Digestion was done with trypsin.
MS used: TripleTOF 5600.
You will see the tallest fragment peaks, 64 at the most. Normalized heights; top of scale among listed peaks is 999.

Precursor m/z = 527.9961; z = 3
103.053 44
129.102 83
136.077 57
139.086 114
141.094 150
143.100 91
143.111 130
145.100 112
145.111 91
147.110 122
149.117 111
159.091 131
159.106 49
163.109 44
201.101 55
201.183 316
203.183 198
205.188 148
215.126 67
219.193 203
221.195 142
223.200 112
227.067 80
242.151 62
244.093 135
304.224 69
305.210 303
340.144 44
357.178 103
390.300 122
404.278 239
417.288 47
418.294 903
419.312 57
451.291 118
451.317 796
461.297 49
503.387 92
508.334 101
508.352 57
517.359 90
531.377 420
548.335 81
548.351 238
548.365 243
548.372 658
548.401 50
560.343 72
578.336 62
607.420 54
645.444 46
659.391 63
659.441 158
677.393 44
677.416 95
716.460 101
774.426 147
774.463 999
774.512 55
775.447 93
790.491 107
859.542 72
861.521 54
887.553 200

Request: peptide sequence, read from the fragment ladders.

The 3+ precursor at m/z 527.9961 corresponds to a neutral mass of 1580.966 Da.

b series read N-terminus first; origin at a proton (1.007):
b1 418.294: +417.287 = L/I with the terminal +304.21
b2 531.377: +113.083 = L/I
b3 659.441: +128.064 = Q
b4 774.463: +115.022 = D
b5 887.553: +113.090 = L/I
Delta (MH+ - H2O - last b): 676.41 = a gap of unknown composition

That gives [+304.2054]-LLQDL{676.41}; these steps do not settle the rest. Read L as L or I.

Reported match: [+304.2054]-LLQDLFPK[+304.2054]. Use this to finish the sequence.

FPK[+304.2054] accounts for the 676.41 gap (calc. 676.422).
Calculated mass 1580.975 Da; observed 1580.966 Da.

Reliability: 0.99
Explained peaks: internal LQ (242.151) | internal QD (244.093) | intact tag (305.210) | internal LQD (357.178) | a1 (390.300) | b1 (418.294) | y1 (451.317) | a2 (503.387) | b2 (531.377) | y2 (548.372) | b3 (659.441) | b4 (774.463) | b5 (887.553)